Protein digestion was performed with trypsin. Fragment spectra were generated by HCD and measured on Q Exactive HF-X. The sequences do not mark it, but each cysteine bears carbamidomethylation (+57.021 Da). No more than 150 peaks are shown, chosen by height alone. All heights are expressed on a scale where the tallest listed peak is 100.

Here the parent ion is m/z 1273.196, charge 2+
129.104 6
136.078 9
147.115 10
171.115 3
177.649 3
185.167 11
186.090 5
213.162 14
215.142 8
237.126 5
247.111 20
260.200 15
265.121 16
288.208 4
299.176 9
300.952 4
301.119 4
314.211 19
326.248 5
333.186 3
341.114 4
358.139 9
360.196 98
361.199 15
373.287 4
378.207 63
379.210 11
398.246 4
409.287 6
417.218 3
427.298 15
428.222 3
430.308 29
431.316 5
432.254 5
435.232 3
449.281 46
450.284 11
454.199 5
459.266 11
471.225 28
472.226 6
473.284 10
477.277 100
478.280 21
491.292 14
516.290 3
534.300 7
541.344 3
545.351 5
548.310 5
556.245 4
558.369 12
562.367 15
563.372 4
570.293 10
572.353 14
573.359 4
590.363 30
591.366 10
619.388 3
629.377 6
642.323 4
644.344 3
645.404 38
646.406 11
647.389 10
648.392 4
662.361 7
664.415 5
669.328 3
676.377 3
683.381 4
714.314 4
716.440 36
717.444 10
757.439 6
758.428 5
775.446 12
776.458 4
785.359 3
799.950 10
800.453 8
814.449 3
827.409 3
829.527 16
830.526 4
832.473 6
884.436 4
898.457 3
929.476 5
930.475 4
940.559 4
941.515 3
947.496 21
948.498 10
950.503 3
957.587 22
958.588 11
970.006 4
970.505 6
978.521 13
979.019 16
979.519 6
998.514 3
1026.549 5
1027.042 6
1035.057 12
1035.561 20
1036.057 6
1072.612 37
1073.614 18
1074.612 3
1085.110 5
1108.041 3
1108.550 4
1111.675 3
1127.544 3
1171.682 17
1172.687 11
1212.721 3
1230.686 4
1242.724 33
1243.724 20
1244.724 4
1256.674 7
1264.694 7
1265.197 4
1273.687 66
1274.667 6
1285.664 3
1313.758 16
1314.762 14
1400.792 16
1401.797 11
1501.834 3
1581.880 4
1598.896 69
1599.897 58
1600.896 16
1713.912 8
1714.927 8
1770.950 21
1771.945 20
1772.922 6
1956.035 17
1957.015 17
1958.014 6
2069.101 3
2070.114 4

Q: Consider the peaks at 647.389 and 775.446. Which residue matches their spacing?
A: It works out to 128.057, which fits glutamine (Q) (residue mass 128.059).

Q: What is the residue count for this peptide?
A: 25 residues long.

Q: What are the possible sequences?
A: YTLVIGQGDPTSAAVDQLASQGIIK
Estimated probability: 99%

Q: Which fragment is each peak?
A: y1-H2O 129.104 | Y immonium 136.078 | y1 147.115 | int IG 171.115 | int LV-CO 185.167 | int GQ 186.090 | int LV 213.162 | int TL 215.142 | a2 237.126 | b2-H2O 247.111 | y2 260.200 | b2 265.121 | int IGQ 299.176 | int QGD 301.119 | int TLV 314.211 | int LVI 326.248 | int GQGD 358.139 | b3-H2O 360.196 | b3-H2O M+1 361.199 | y3 373.287 | b3 378.207 | b3 M+1 379.210 | int VIGQ 398.246 | int TLVI 427.298 | int DQLA 428.222 | y4 430.308 | y4 M+1 431.316 | a4 449.281 | a4 M+1 450.284 | b4-H2O 459.266 | b4 477.277 | b4 M+1 478.280 | y5-NH3 541.344 | y5 558.369 | a5 562.367 | a5 M+1 563.372 | b5-H2O 572.353 | b5-H2O M+1 573.359 | b5 590.363 | b5 M+1 591.366 | a6 619.388 | b6-H2O 629.377 | y6 645.404 | y6 M+1 646.406 | b6 647.389 | b6 M+1 648.392 | y7 716.440 | y7 M+1 717.444 | b7-H2O 757.439 | b7 775.446 | y16++ 799.950 | y16++ M+1 800.453 | b8-H2O 814.449 | y8 829.527 | y8 M+1 830.526 | b8 832.473 | b9-H2O 929.476 | b9-H2O M+1 930.475 | y9-NH3 940.559 | b9 947.496 | b9 M+1 948.498 | y9 957.587 | y9 M+1 958.588 | y20-NH3++ 970.006 | y20-NH3++ M+1 970.505 | y20++ 978.521 | y20++ M+1 979.019 | y20++ M+2 979.519 | y21-NH3++ 1026.549 | y21++ 1035.057 | y21++ M+1 1035.561 | y21++ M+2 1036.057 | y10 1072.612 | y10 M+1 1073.614 | y10 M+2 1074.612 | y11 1171.682 | y11 M+1 1172.687 | y12 1242.724 | y12 M+1 1243.724 | y12 M+2 1244.724 | precursor-NH3++ 1264.694 | precursor-NH3++ M+1 1265.197 | b13-H2O 1285.664 | y13 1313.758 | y13 M+1 1314.762 | y14 1400.792 | y14 M+1 1401.797 | y15 1501.834 | y16-NH3 1581.880 | y16 1598.896 | y16 M+1 1599.897 | y16 M+2 1600.896 | y17 1713.912 | y17 M+1 1714.927 | y18 1770.950 | y18 M+1 1771.945 | y20 1956.035 | y21 2069.101 | y21 M+1 2070.114